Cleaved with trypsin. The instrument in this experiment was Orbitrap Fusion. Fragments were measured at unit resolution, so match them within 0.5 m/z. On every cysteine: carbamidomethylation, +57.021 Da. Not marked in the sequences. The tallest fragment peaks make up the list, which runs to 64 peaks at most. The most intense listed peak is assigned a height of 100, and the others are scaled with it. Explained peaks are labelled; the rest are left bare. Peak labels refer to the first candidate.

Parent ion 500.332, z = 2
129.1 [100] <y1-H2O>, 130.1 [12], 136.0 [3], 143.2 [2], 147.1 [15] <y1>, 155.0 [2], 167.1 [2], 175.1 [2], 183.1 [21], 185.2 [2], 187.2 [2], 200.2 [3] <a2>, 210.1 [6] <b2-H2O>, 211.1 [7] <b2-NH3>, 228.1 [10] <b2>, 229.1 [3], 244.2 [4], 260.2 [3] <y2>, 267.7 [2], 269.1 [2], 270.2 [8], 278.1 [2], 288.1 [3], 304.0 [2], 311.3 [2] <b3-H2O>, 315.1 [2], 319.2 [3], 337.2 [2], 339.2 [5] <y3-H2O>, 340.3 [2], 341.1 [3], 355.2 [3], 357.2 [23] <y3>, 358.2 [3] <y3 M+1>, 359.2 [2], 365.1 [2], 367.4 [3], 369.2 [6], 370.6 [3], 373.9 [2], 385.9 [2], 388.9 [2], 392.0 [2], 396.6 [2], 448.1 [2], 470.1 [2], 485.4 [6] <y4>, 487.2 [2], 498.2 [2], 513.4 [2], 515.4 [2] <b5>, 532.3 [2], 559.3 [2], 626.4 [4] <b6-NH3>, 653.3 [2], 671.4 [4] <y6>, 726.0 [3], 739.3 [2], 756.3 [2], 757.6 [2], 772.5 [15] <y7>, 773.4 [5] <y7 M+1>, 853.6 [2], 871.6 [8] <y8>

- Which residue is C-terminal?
  Lysine, K.

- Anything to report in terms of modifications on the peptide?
  None to report.

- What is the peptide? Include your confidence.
  KVTSVKPLK
Estimated confidence: very high

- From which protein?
  Protein FAM110B (Fam110b, Q5BJX5), residues 204 to 212.

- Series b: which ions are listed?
  b2 and b5.